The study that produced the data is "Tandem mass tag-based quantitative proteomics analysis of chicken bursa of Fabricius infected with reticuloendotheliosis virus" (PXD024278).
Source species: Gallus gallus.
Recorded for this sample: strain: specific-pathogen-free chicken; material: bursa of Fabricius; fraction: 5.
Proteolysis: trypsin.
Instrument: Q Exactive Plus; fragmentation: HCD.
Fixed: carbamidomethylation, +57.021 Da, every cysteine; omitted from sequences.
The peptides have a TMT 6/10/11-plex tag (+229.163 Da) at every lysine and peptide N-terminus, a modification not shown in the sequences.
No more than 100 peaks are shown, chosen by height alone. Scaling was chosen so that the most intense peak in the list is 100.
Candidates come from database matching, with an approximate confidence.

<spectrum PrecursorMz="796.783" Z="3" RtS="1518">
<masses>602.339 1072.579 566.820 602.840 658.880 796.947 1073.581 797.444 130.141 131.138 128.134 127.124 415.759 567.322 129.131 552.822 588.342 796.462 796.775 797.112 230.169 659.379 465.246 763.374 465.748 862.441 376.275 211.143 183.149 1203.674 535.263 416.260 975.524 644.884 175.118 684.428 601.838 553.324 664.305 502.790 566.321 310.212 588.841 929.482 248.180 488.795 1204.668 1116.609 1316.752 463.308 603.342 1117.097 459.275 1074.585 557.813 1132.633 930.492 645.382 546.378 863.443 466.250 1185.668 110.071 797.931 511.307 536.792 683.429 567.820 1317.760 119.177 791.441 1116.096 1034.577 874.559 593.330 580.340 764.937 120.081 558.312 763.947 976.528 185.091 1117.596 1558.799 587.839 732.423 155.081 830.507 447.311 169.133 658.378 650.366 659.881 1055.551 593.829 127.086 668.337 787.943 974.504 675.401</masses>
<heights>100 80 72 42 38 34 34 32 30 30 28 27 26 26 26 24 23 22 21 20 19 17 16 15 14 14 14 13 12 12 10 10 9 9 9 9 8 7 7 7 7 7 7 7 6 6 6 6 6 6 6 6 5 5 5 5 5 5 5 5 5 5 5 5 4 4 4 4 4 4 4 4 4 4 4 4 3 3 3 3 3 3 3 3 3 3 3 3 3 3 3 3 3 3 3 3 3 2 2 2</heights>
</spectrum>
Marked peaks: y1 (175.12), y4 (535.26), y5 (664.31), y6 (763.37), y7 (862.44), y8 (975.52), y9 (1072.58), y9²⁺ (536.79), y10 (1185.67), y10²⁺ (593.33), b3 (830.51), b3²⁺ (415.76), b4²⁺ (459.28), b5²⁺ (502.79), b6 (1132.63), b6²⁺ (566.82), b7 (1203.67), b7²⁺ (602.34), b8 (1316.75), b8²⁺ (658.88), b10²⁺ (763.95), y9-NH3 (1055.55), b6-H2O²⁺ (557.81), b8-NH3²⁺ (650.37), parent³⁺ (796.78), internal IP-CO (183.15), internal IP (211.14), internal PLV (310.21), cleaved tag (230.17), reporter (127.12), reporter (128.13), reporter (129.13), reporter (130.14), reporter (131.14), b3²⁺ iso1 (416.26), b6-H2O²⁺ iso1 (558.31), b6²⁺ iso1 (567.32), b6²⁺ iso2 (567.82), y10²⁺ iso1 (593.83), b7²⁺ iso1 (602.84), b7²⁺ iso2 (603.34), b8²⁺ iso1 (659.38), b8²⁺ iso2 (659.88), parent³⁺ iso1 (797.11), parent³⁺ iso2 (797.44), y7 iso1 (863.44), y8 iso1 (976.53), y9 iso1 (1073.58), y9 iso2 (1074.59), b7 iso1 (1204.67), b8 iso1 (1317.76)
Top hit: KQDSSQAIPLVVESCIR
Assignment confidence: 0.99
Other contenders: n/a
PTMs: only the fixed ones
Elemental formula: C97[13C]8H180N26[15N]2O32S
Calculated mass: 2387.3248 Da
Explained intensity: 72%
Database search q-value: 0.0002
Observed mass: 2387.327 Da